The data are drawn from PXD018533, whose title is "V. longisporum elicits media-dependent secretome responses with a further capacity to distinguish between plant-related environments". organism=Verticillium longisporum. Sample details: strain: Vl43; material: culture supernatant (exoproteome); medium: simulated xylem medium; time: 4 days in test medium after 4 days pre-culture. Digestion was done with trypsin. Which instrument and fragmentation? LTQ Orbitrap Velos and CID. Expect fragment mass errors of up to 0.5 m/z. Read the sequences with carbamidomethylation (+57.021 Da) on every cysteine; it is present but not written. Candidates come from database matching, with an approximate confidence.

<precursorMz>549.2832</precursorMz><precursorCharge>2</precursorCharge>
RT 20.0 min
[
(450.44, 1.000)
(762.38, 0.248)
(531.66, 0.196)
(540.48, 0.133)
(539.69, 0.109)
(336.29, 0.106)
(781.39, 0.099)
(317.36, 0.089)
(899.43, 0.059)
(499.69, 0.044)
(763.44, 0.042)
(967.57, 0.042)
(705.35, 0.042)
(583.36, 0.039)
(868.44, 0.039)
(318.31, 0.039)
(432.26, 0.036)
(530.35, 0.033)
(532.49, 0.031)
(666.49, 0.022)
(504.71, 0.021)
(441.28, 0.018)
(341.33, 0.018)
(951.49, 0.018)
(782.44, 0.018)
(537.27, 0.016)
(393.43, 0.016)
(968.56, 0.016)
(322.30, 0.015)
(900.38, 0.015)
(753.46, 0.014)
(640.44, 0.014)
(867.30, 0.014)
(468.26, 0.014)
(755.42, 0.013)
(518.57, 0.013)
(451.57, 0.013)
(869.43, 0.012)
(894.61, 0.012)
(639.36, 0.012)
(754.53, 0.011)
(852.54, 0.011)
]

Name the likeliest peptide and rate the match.
VVHGGTDDLGK
Confidence: almost certain

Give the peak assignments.
317.36,y_3
705.35,y_7
762.38,y_8
899.43,y_9
450.44,y_9^2
499.69,y_10^2
336.29,b_3
666.49,b_7
781.39,b_8
951.49,b_10
530.35,y_5-NH3
540.48,prec-H2O^2
782.44,b_8 iso1
900.38,y_9 iso1

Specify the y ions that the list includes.
y3, y7, y8, y9 and y10.

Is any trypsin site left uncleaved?
Zero.

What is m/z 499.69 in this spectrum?
Ion: y_10^2. m/z: 499.69. Corresponds to the last 10 residues (VHGGTDDLGK), charge 2+.